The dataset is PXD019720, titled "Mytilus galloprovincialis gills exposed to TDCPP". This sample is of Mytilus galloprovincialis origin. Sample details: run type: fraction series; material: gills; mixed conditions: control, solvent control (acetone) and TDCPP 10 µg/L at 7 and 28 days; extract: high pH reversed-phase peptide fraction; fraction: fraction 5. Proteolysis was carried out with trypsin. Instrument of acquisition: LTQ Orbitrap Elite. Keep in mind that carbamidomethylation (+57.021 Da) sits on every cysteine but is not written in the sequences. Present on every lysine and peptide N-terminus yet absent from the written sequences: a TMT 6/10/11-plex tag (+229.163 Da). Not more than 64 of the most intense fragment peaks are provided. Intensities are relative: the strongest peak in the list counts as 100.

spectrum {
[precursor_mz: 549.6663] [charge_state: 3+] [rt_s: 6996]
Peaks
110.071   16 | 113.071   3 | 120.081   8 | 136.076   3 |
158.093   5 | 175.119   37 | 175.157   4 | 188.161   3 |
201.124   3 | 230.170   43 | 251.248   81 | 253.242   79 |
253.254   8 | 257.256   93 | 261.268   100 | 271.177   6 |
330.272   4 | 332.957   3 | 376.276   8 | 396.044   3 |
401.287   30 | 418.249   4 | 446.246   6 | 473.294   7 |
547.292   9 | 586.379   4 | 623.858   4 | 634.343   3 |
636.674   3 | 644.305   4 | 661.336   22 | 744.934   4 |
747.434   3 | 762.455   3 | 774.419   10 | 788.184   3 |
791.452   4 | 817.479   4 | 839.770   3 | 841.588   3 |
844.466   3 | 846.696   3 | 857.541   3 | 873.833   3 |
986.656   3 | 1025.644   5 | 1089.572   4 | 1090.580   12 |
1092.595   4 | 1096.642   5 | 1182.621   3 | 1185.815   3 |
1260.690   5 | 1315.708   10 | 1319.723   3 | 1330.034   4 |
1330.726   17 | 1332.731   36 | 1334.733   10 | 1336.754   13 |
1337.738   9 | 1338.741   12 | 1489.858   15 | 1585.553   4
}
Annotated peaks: y(1) +R = 175.12; y(3) +LL = 401.29; y(6) +IKD = 986.66; b(2) +SE = 446.25; b(3) +T = 547.29; b(4) +N = 661.34; b(5) +I = 774.42; b(7)^2 +KD = 623.86; y(1)-NH3 = 158.09; y(2)-NH3 = 271.18; b(4)-NH3 = 644.31; a(2) = 418.25; cleaved tag = 230.17
Candidate: SETNIKDLLR, 99%
Calculated mass: 1645.9769 Da
Intensity explained: 22%
Bond coverage: 6 of 9
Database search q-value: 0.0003
Source protein: IF rod domain-containing protein (MGAL_10B045472, A0A8B6FYZ0)
Residues: 313-322
Taxon: Mytilus galloprovincialis
Neutral mass: 1645.977 Da